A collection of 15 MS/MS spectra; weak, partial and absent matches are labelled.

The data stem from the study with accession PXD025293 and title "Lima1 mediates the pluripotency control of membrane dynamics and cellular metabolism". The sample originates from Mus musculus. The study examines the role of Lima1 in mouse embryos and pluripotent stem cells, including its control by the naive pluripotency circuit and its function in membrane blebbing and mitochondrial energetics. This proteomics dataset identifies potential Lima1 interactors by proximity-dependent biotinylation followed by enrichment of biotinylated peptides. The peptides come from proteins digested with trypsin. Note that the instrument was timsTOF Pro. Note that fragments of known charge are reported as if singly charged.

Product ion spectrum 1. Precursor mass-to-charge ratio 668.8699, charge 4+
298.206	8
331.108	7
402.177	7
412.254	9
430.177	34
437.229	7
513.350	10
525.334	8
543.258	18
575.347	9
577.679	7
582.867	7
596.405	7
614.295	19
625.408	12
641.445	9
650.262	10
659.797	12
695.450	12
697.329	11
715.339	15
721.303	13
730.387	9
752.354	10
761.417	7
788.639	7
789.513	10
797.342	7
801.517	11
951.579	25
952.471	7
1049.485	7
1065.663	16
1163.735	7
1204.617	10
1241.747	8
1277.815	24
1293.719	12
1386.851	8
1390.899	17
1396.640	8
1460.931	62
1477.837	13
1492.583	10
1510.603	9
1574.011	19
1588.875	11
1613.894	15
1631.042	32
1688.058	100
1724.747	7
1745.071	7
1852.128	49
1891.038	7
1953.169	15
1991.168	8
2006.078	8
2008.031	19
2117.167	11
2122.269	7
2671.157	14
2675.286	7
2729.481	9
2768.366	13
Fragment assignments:
- 513.350: y4
- 641.445: y5
- 951.579: y7
- 1163.735: y9
- 695.450: y11^2
- 1460.931: y12
- 1574.011: y13
- 1631.042: y14
- 1688.058: y15
- 650.262: b5
- 721.303: b6
- 1396.640: b13
Candidate: M(diox)NC(cam)VLATYGGIALLVLYFKLRPK, 85%; or something unlisted, 15%

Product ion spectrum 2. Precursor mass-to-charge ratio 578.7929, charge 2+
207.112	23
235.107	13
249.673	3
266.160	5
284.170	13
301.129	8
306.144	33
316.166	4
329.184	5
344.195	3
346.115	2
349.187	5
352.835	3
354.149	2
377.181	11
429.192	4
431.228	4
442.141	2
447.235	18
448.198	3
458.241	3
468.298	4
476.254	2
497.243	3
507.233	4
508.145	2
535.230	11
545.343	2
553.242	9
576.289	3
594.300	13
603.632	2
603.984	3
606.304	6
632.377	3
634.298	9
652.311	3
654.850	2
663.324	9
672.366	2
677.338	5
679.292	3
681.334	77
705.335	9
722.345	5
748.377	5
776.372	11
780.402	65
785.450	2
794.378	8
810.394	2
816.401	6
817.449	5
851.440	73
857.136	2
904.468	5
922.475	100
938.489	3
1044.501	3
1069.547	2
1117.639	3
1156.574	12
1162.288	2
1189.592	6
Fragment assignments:
- 284.170: y2
- 447.235: y3
- 594.300: y4
- 681.334: y5
- 780.402: y6
- 851.440: y7
- 922.475: y8
- 1069.547: y9
- 235.107: b2
- 306.144: b3
- 377.181: b4
- 476.254: b5
- 266.160: y2-18
- 576.289: y4-18
- 663.324: y5-18
- 904.468: y8-18
- 458.241: b5-18
- 207.112: a2
- 349.187: a4
- 1156.574: precursor
- 301.129: YH internal
- 329.184: AAVS internal
- 448.198: FYH internal
- 535.230: SFYH internal
Candidate: SFAAVSFYHK, 99%

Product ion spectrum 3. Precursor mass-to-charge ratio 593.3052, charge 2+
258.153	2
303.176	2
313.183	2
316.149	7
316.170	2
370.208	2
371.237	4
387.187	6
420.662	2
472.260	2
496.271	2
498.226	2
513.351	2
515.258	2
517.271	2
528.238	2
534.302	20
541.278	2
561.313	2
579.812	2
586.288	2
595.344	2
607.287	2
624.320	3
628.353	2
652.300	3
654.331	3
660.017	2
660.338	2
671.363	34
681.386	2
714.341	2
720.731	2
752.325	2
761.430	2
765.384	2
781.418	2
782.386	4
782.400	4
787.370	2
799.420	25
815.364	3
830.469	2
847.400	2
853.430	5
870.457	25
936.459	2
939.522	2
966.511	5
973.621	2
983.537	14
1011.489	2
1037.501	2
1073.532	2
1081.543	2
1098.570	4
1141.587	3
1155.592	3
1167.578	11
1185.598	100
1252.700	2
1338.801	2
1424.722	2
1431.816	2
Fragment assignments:
- 316.149: y3
- 387.187: y4
- 983.537: y10
- 628.353: b6
- 799.420: b8
- 870.457: b9
- 966.511: y10-17
- 781.418: b8-18
- 782.400: b8-17
- 853.430: b9-17
- 1185.598: precursor
Candidate: AMRGIVNGAAPE, 40%; or something unlisted, 60%

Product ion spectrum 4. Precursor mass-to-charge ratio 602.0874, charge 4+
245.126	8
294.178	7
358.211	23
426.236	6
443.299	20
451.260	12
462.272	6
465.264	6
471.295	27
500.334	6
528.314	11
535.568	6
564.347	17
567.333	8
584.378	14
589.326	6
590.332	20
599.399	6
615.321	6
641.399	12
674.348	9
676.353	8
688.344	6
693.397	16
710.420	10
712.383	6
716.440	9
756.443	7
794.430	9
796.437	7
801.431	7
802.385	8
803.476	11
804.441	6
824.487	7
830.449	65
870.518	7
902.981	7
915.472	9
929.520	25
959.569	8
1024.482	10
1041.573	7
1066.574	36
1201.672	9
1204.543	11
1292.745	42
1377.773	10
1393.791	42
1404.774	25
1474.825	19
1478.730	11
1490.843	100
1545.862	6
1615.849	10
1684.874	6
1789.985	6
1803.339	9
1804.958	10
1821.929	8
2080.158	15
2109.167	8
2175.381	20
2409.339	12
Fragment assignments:
- 451.260: y3
- 564.347: y4
- 830.449: y6
- 929.520: y7
- 465.264: y7^2
- 1066.574: y8
- 590.332: y9^2
- 1292.745: y10
- 1393.791: y11
- 1490.843: y12
- 1821.929: y15
- 358.211: b3
- 471.295: b4
- 584.378: b5
- 641.399: b6
- 801.431: b7
- 915.472: b8
- 794.430: y13-17^2
- 443.299: a4
- 245.126: PF internal
- 426.236: NPTI internal
- 528.314: PFIIG internal
- 688.344: PFIIGC(cam) internal
Candidate: LPFIIGC(cam)NPTILHVHELYIR, 90%

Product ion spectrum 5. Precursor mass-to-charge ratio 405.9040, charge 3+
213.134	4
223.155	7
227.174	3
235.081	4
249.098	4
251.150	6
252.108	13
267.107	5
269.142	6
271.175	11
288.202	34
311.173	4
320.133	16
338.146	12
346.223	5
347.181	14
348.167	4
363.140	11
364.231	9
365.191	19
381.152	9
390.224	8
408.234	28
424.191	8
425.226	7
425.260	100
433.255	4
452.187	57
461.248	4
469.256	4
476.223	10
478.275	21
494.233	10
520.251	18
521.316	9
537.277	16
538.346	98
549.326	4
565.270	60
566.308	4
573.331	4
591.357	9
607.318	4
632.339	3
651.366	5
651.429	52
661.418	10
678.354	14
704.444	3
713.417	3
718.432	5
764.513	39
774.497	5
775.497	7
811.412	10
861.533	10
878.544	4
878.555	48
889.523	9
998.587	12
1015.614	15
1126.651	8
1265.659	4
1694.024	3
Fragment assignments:
- 288.202: y2
- 425.260: y3
- 213.134: y3^2
- 538.346: y4
- 651.429: y5
- 764.513: y6
- 878.555: y7
- 1015.614: y8
- 338.146: b3
- 452.187: b4
- 565.270: b5
- 678.354: b6
- 271.175: y2-17
- 408.234: y3-17
- 521.316: y4-17
- 861.533: y7-17
- 998.587: y8-17
- 1126.651: y9-18
- 320.133: b3-18
- 424.191: a4
- 537.277: a5
- 223.155: LH-28 internal
- 227.174: LL internal
- 249.098: EH-18 internal
- 251.150: LH internal
- 252.108: HN internal
- 267.107: EH internal
- 363.140: EHN-18 internal
- 364.231: LLH internal
- 365.191: HNL internal
- 381.152: EHN internal
- 478.275: HNLL internal
- 494.233: EHNL internal
Candidate: AEHNLLLHLR, 99%

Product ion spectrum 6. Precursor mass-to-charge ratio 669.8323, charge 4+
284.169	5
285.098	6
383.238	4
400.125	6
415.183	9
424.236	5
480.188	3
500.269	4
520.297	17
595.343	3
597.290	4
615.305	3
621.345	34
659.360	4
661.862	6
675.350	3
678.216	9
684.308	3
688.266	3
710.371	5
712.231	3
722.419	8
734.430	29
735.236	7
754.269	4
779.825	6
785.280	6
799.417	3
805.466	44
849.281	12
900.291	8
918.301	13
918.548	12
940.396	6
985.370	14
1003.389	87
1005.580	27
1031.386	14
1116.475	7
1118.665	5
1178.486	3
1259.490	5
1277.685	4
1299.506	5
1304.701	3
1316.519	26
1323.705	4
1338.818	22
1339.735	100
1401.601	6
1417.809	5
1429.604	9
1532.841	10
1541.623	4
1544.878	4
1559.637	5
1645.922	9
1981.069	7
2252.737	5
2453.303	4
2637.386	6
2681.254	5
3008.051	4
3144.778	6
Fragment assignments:
- 284.169: y2
- 383.238: y3
- 520.297: y4
- 621.345: y5
- 734.430: y6
- 805.466: y7
- 918.548: y8
- 1005.580: y9
- 1118.665: y10
- 1417.809: y13
- 1532.841: y14
- 1645.922: y15
- 285.098: b2
- 400.125: b3
- 678.216: b5
- 735.236: b6
- 849.281: b7
- 918.301: b8
- 1031.386: b9
- 1259.490: b11
- 1316.519: b12
- 1429.604: b13
- 779.825: b14^2
- 1981.069: y19-18
- 785.280: b7-64
- 900.291: b8-18
- 1541.623: b14-17
- 1003.389: a9
- 1401.601: a13
- 415.183: DGLE internal
Candidate: M(ox)HDYDGNS(-h2o)LLDGLELSIAITHVHK, 85%; or MH(ox)DYDGNS(-h2o)LLDGLELSIAITHVHK, 5%
The peaks do not settle the modification site.

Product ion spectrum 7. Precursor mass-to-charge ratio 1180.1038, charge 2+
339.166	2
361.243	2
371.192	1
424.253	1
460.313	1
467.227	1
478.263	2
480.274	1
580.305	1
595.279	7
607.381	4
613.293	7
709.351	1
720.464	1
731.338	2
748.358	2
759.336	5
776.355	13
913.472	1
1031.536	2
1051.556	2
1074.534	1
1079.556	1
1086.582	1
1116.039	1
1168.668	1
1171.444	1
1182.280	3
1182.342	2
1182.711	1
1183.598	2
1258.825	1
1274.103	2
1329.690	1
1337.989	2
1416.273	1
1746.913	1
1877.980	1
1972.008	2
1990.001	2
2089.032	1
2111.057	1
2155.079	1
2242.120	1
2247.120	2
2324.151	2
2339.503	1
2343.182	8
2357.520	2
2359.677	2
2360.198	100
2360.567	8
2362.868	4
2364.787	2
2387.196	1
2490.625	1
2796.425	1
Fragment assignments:
- 361.243: y3
- 460.313: y4
- 607.381: y5
- 720.464: y6
- 1746.913: y14
- 1051.556: y17^2
- 371.192: b3
- 613.293: b5
- 776.355: b6
- 467.227: b4-18
- 595.279: b5-18
- 759.336: b6-17
- 748.358: a6
Candidate: EQLNQYPDFNNYLIFVLTK, 90%

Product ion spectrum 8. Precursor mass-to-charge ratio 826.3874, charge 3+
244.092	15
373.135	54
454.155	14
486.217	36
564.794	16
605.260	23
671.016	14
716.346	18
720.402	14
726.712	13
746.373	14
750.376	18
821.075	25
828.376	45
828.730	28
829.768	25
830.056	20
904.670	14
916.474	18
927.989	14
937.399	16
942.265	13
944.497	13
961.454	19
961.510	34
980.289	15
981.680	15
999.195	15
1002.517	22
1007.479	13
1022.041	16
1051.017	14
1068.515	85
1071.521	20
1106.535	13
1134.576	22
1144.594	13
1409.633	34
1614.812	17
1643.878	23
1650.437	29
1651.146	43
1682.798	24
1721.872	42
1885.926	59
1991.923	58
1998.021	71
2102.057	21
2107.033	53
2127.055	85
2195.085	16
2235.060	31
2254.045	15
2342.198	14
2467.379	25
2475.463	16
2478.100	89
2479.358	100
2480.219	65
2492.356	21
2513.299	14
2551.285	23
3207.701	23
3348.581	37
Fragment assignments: no assignments
Candidate: no reliable match

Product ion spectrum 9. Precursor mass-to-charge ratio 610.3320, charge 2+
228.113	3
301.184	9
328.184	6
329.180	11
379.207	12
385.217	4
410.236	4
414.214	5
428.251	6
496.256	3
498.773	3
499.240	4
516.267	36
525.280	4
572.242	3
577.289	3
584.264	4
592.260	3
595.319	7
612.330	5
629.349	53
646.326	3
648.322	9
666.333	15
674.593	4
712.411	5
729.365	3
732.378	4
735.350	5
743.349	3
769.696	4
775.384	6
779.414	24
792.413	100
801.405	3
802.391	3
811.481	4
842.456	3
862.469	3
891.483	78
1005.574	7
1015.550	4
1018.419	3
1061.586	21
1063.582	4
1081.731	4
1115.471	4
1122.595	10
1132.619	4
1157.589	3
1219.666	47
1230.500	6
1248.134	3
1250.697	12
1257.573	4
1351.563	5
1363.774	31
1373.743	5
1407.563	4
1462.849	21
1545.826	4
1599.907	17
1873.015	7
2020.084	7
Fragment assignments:
- 379.207: y3
- 516.267: y4
- 629.349: y5
- 792.413: y6
- 891.483: y7
- 1061.586: y9
- 1132.619: y10
- 329.180: b4
- 428.251: b5
- 499.240: y4-17
- 612.330: y5-17
- 775.384: y6-17
- 410.236: b5-18
- 301.184: a4
- 414.214: YLH internal
Candidate: SAGLVYLHFGR, 99%

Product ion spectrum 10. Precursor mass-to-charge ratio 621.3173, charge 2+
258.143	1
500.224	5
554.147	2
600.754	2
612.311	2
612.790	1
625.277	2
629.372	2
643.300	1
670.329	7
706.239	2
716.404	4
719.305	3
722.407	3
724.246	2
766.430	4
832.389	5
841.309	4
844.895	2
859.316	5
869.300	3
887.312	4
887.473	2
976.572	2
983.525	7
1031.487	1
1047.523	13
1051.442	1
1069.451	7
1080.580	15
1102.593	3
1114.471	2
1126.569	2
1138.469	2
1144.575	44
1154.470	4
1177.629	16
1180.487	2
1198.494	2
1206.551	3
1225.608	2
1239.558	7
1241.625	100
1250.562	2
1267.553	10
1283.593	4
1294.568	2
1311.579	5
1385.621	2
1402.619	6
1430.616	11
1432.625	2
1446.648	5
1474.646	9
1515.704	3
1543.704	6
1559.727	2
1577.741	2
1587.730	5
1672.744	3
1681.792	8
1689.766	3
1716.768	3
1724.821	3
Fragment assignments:
- 629.372: y7
- 716.404: y8
- 1047.523: y11
- 1144.575: y12
- 983.525: y11-64
- 1080.580: y12-64
- 1126.569: y12-18
- 612.311: precursor-18^2
- 1241.625: precursor
Candidate: PPPSM(ox)SAAGLAAR, 60%; or something unlisted, 40%

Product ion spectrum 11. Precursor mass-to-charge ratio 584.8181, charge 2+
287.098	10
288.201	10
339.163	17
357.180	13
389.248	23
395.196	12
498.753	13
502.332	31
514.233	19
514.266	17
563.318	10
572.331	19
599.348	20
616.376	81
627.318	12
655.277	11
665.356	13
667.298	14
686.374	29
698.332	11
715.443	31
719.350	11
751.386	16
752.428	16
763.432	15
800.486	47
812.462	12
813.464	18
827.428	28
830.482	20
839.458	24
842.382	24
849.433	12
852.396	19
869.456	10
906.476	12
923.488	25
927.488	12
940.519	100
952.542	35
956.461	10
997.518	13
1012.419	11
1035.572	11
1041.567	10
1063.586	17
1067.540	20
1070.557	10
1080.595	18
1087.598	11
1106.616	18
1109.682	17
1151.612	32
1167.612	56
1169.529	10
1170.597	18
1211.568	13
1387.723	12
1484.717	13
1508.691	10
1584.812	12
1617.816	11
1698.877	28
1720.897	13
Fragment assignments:
- 288.201: y2
- 389.248: y3
- 502.332: y4
- 616.376: y5
- 715.443: y6
- 812.462: y7
- 940.519: y8
- 357.180: b3
- 667.298: b6
- 599.348: y5-17
- 923.488: y8-17
- 339.163: b3-18
Candidate: DLQN(-nh3)VNITLR, 75%; or something unlisted, 25%

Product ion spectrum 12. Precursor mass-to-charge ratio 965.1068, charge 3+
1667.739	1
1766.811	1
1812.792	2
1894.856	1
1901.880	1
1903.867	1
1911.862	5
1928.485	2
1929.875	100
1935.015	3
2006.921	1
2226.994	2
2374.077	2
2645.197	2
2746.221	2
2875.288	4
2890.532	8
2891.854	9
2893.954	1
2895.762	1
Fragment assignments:
- 2006.921: y17
- 2226.994: y19
- 2374.077: y20
- 2645.197: y23
- 2746.221: y24
Candidate: FTGDVFGYHGYTFANLGEHEFVEEK, 60%; or something unlisted, 40%

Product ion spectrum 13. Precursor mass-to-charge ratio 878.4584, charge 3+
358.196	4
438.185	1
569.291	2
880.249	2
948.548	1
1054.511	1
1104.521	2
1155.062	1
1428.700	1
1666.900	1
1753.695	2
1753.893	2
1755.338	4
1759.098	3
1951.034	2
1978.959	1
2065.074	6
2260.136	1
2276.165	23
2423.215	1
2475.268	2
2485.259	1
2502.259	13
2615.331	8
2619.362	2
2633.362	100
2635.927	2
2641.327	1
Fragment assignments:
- 358.196: y3
- 569.291: y5
- 1104.521: y9
- 1428.700: y12
- 1978.959: y17
- 1054.511: y18^2
- 948.548: b9
- 1666.900: b15
- 1951.034: b17
- 2065.074: b18
- 2276.165: b20
- 2502.259: b22
- 2633.362: precursor
Candidate: VLLSLEHGVWAPNLHFHNPNPEI, 90%

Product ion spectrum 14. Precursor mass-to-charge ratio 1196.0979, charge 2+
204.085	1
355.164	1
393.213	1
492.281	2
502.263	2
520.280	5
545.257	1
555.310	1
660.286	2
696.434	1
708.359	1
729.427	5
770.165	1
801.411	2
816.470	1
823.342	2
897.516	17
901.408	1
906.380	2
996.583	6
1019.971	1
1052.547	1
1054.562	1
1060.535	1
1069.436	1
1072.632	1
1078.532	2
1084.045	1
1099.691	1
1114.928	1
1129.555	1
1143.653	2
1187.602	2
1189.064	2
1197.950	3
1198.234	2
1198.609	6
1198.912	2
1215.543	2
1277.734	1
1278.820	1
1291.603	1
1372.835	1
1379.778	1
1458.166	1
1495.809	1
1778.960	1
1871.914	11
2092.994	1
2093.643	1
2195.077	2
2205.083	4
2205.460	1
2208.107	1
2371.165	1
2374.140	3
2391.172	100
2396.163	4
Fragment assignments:
- 708.359: y6
- 1291.603: y11
- 2205.083: y19
- 520.280: b5
- 1871.914: b17
- 502.263: b5-18
- 492.281: a5
- 1187.602: precursor-17^2
Candidate: VSIGYPQELLSFAYDSTFPTR, 65%; or something unlisted, 35%

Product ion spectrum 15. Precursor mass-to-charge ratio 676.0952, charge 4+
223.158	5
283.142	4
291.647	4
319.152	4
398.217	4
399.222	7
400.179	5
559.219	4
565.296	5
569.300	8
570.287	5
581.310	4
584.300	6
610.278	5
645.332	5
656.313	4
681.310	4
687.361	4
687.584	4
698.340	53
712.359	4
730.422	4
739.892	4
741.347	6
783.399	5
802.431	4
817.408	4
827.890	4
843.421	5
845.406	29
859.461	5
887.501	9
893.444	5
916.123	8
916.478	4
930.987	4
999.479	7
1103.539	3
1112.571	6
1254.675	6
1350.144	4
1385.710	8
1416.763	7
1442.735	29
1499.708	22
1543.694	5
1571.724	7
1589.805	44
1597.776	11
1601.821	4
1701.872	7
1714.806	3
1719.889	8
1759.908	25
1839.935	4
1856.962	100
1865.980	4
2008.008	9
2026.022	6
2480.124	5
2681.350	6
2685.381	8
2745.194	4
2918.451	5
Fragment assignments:
- 887.501: y7
- 1385.710: y11
- 1442.735: y12
- 1589.805: y13
- 1759.908: y15
- 1856.962: y16
- 398.217: b3
- 584.300: b4
- 698.340: b5
- 845.406: b6
- 999.479: b8
- 1112.571: b9
- 1839.935: y16-17
- 681.310: b5-17
- 223.158: a2
- 817.408: a6
Candidate: HIFWNFPGIFGNQQQHYLDVIK, 90%